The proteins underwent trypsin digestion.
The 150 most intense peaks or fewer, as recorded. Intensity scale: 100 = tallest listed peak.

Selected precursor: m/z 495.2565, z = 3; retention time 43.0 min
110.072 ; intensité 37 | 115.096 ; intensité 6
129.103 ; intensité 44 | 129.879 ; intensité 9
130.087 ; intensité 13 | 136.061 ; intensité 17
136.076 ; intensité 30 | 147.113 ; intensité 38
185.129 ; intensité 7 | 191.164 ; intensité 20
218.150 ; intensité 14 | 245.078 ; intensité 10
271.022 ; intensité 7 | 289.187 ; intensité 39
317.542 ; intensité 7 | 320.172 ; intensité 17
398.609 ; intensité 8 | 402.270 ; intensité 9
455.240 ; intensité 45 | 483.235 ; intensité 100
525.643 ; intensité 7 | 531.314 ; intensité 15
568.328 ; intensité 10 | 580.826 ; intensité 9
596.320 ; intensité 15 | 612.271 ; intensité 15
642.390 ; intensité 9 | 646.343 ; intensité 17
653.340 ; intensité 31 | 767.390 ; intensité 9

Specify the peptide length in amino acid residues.
Length: 13 residues.

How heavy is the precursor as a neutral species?
That works out to 1482.748 Da: (m/z − 1.00728) × 3.

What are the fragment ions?
y1-H2O = 129.103, y1-NH3 = 130.087, immonium Y = 136.076, y1 = 147.113, int(IA) = 185.129, y2 = 218.150, int(DE) = 245.078, y3 = 289.187, b2 = 320.172, y4 = 402.270, a3 = 455.240, b3 = 483.235, y5 = 531.314, a4 = 568.328, b4 = 596.320, y6 = 646.343, b5 = 653.340, b6 = 767.390

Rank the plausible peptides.
RYYLGNADEIAAK - firm, 99%